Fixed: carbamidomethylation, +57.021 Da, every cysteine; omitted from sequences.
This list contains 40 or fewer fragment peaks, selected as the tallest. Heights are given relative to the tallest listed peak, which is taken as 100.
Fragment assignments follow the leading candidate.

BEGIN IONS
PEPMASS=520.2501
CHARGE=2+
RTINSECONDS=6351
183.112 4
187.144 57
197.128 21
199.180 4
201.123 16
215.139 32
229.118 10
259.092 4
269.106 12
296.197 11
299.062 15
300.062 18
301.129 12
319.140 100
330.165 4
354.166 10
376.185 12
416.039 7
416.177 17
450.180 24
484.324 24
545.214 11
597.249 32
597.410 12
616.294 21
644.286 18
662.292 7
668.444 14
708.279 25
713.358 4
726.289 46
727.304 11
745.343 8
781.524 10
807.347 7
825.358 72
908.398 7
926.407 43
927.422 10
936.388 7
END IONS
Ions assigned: {"183.112": "internal TV-H2O", "187.144": "a2", "197.128": "b2-H2O", "201.123": "internal TV", "215.139": "b2", "229.118": "internal VE", "269.106": "internal MH", "296.197": "b3-H2O", "301.129": "y2-H2O", "319.140": "y2", "330.165": "internal TVE", "376.185": "internal VEF", "416.177": "internal FMH", "450.180": "y3", "545.214": "internal EFMH", "597.249": "y4", "708.279": "y5-H2O", "726.289": "y5", "807.347": "y6-H2O", "825.358": "y6", "908.398": "y7-H2O", "926.407": "y7"}
Proposed peptide: LTVEFMHY, probability 0.99
PTMs: none
Formula: C49H70N10O13S
Calculated monoisotopic mass: 1038.4845 Da
Precursor mass error: +1.1 ppm
Matched intensity: 74%
Cleavages seen: 6 of 7
Organism: Homo sapiens
Measured neutral mass: 1038.486 Da
Residues whose order the peaks leave open: H7-Y8

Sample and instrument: The origin of the sample is Homo sapiens. A methods benchmark asking whether a fast online 2D SCX-RP UHPLC-MS/MS workflow can match or beat long-gradient 1D RP UHPLC-MS/MS for proteome coverage, given total analysis time and sample amount. A human cell lysate digest was analysed by 1D runs with gradients from 45 to 600 min in triplicate, and by 2D runs with short or long gradients over SCX salt-step fractions. Recorded for this sample: run type: fraction series; material: cell lysate tryptic digest; method: 2D SCX-RP UHPLC-MS/MS, long gradients; fraction: SCX 20 mM salt step. Fragment ions were generated by HCD.